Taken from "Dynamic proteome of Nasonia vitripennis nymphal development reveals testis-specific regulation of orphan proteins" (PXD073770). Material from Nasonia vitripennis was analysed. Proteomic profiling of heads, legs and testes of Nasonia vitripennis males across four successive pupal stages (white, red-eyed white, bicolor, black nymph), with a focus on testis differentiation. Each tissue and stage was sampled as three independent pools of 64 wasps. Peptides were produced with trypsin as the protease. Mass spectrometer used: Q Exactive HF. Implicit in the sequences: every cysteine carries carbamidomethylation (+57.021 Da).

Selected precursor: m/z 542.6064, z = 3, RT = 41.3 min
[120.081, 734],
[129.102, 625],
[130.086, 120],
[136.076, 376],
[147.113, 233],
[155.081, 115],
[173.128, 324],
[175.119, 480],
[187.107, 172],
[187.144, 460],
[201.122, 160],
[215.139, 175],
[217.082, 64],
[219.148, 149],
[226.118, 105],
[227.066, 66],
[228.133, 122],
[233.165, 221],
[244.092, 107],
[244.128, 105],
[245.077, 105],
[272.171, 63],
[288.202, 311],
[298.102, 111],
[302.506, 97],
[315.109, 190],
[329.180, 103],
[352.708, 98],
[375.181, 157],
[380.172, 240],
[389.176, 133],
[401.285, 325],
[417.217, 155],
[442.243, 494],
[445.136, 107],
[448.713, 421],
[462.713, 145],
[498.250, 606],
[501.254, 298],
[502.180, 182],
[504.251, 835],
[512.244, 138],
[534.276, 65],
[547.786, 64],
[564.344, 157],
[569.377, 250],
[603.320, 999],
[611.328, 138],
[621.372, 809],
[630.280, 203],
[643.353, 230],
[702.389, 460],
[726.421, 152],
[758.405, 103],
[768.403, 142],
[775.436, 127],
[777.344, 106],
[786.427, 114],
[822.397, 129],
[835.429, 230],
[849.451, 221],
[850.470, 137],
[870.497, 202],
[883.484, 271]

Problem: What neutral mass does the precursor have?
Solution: A neutral mass of 1624.797 Da follows from (m/z − 1.00728) × 3.

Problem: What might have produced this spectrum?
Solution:
* DRDDKFFVVSNAGR [high]

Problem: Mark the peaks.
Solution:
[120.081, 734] immonium F,
[129.102, 625] unassigned,
[130.086, 120] unassigned,
[136.076, 376] unassigned,
[147.113, 233] unassigned,
[155.081, 115] unassigned,
[173.128, 324] unassigned,
[175.119, 480] y1,
[187.107, 172] unassigned,
[187.144, 460] unassigned,
[201.122, 160] unassigned,
[215.139, 175] unassigned,
[217.082, 64] unassigned,
[219.148, 149] unassigned,
[226.118, 105] unassigned,
[227.066, 66] unassigned,
[228.133, 122] unassigned,
[233.165, 221] unassigned,
[244.092, 107] unassigned,
[244.128, 105] unassigned,
[245.077, 105] unassigned,
[272.171, 63] unassigned,
[288.202, 311] unassigned,
[298.102, 111] unassigned,
[302.506, 97] unassigned,
[315.109, 190] unassigned,
[329.180, 103] unassigned,
[352.708, 98] unassigned,
[375.181, 157] unassigned,
[380.172, 240] b6-H2O++,
[389.176, 133] b6++,
[401.285, 325] unassigned,
[417.217, 155] y4,
[442.243, 494] unassigned,
[445.136, 107] unassigned,
[448.713, 421] unassigned,
[462.713, 145] b7++,
[498.250, 606] unassigned,
[501.254, 298] unassigned,
[502.180, 182] b4,
[504.251, 835] y5,
[512.244, 138] b8++,
[534.276, 65] unassigned,
[547.786, 64] unassigned,
[564.344, 157] unassigned,
[569.377, 250] unassigned,
[603.320, 999] y6,
[611.328, 138] y11-H2O++,
[621.372, 809] unassigned,
[630.280, 203] b5,
[643.353, 230] unassigned,
[702.389, 460] y7,
[726.421, 152] unassigned,
[758.405, 103] unassigned,
[768.403, 142] unassigned,
[775.436, 127] unassigned,
[777.344, 106] b6,
[786.427, 114] unassigned,
[822.397, 129] unassigned,
[835.429, 230] unassigned,
[849.451, 221] y8,
[850.470, 137] unassigned,
[870.497, 202] unassigned,
[883.484, 271] unassigned

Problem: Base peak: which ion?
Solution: That's y6 at m/z 603.320, in other words the last 6 residues (VSNAGR), charge 1+.